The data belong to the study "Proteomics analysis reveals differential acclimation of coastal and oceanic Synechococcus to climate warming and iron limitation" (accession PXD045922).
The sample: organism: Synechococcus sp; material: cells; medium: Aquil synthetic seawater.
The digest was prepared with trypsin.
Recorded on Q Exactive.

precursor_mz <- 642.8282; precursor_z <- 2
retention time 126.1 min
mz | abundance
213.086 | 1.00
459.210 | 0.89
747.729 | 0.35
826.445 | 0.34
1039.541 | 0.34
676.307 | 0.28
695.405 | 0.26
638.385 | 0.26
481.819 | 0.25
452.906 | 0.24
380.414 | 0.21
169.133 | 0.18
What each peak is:
- 459.210: y4
- 638.385: b6
- 695.405: b7
- 826.445: b8
Sequence: KAEPVLGMPDLD (prob. 90%)
Modifications: none | Chemical formula: C56H93N13O19S | Error: -1.0 ppm | Intensity explained: 38% | Stretches of unproven order: K1-L6, P9-D12